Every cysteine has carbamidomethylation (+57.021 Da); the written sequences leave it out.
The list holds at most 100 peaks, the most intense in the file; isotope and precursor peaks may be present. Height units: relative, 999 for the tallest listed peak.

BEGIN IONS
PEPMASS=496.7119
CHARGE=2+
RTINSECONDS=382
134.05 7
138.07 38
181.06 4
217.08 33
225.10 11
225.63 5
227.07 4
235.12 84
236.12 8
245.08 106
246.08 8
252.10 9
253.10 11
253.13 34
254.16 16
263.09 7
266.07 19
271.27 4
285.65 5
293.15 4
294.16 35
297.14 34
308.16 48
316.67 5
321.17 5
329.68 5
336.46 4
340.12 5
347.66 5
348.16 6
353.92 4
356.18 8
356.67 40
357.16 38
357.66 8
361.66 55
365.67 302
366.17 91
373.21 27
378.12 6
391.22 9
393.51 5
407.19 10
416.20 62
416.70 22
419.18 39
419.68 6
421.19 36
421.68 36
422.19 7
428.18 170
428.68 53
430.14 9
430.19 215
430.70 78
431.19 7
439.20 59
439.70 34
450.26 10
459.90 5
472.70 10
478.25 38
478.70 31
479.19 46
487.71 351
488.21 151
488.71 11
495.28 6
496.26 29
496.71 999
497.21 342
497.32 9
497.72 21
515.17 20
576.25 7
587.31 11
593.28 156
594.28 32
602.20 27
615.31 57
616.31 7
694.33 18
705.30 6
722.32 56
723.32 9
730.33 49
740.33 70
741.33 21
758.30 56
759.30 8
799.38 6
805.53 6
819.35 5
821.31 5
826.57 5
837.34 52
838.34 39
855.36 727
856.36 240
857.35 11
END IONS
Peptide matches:
1) HPRSHDED (firm, 99%)
Chemical formula: C39H57N15O16; Mass error: -1.5 ppm; Share of listed intensity explained: 85%; Cleavages seen: 7 of 7; Order taken from the database: none
Matched peaks:
y1	134.05
int(SH)	225.10
b2	235.12
b2 iso1	236.12
y2-H2O	245.08
y2-H2O iso1	246.08
int(PR)	254.16
y2	263.09
b5^2	308.16
int(SHD)	340.12
b6-H2O^2	356.67
b6-NH3^2	357.16
b6-NH3^2 iso1	357.66
b6^2	365.67
b6^2 iso1	366.17
b3-H2O	373.21
y3	378.12
b3	391.22
y7-H2O^2	419.18
y7-H2O^2 iso1	419.68
b7-H2O^2	421.19
b7-NH3^2	421.68
b7-NH3^2 iso1	422.19
y7^2	428.18
y7^2 iso1	428.68
b7^2	430.19
b7^2 iso1	430.70
b7^2 iso2	431.19
a4	450.26
b4	478.25
p-H2O^2	487.71
p-H2O^2 iso1	488.21
p-H2O^2 iso2	488.71
p^2	496.71
p^2 iso1	497.21
p^2 iso2	497.72
y4	515.17
a5	587.31
int(PRSHD)	593.28
int(PRSHD) iso1	594.28
y5	602.20
b5	615.31
b5 iso1	616.31
int(PRSHDE)	722.32
int(PRSHDE) iso1	723.32
b6	730.33
y6	758.30
y6 iso1	759.30
y7-H2O	837.34
y7	855.36
y7 iso1	856.36

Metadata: Organism(s): Homo sapiens. Experimental condition: material: cultured cells; health: ovarian cancer; method: spike-in SILAC, Q Exactive. The experiment used HCD for fragmentation.